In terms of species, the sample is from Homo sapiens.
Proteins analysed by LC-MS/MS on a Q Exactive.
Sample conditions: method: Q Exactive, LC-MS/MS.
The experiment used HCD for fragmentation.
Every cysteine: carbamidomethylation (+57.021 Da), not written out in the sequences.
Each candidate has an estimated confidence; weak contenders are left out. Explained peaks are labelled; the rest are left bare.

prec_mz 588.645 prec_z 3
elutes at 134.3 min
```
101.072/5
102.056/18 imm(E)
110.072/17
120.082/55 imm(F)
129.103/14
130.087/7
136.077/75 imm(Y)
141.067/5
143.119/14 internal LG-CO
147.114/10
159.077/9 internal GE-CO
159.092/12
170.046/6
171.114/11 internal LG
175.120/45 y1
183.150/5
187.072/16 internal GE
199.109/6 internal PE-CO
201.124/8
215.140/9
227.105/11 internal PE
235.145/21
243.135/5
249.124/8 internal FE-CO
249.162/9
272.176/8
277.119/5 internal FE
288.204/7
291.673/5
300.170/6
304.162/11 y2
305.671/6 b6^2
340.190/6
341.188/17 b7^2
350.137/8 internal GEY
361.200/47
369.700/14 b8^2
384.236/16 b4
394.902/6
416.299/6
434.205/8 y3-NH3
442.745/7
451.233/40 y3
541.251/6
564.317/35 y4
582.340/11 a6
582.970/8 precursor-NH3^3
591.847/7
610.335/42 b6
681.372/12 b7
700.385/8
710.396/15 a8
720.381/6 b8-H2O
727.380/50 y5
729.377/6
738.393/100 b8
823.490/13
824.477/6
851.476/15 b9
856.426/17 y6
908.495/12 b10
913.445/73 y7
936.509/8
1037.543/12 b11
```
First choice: RLGGPEAGLGEYLFER, near certain, 99%
Modified residues: none | Calculated monoisotopic mass: 1762.9002 Da | Matched intensity: 74% | Bonds covered: 11 of 15 | Protein: Ferritin light chain (FTL, P02792) | Organism: Homo sapiens | Precursor neutral mass: 1762.913 Da | Order taken from the database: R1-G4, P5-E6